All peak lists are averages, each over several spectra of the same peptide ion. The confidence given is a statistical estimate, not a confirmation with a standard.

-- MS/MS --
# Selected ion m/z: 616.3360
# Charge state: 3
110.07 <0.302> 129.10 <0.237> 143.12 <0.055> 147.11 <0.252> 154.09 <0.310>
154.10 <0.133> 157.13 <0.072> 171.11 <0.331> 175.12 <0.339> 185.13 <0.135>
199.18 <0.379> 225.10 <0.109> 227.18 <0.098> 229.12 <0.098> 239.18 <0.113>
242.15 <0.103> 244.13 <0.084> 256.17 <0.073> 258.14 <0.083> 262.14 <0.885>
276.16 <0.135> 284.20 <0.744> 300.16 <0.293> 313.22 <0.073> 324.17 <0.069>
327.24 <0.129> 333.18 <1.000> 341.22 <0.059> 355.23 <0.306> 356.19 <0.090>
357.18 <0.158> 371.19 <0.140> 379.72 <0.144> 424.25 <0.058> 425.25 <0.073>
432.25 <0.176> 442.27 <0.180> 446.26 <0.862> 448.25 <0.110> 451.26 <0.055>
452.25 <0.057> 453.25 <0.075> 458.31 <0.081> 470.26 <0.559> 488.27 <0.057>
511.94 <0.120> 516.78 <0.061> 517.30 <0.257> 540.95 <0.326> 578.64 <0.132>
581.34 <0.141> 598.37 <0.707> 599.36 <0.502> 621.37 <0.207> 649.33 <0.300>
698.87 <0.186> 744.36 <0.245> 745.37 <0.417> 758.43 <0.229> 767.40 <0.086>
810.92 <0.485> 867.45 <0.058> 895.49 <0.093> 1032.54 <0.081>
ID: IISHVHQHHHYLLGR (confidence 99%)
PTMs: none; Chemical formula: C84H127N29O19; Monoisotopic mass: 1845.9863 Da; Share of listed intensity explained: 32%; Backbone bonds with an ion: 11 of 14
Peak annotations: 110.07 = immonium H, 175.12 = y1, 199.18 = a2, 227.18 = b2, 284.20 = int LLG, 324.17 = int SHV, 379.72 = y6^2, 448.25 = y7^2, 451.26 = b4, 458.31 = y4, 511.94 = y12^3, 516.78 = y8^2, 540.95 = y13^3, 578.64 = y14^3, 621.37 = y5, 649.33 = y10^2, 698.87 = y11^2, 758.43 = y6, 767.40 = y12^2, 810.92 = y13^2, 867.45 = y14^2, 895.49 = y7, 1032.54 = y8

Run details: The sample material stems from Escherichia coli. Fragmentation = HCD.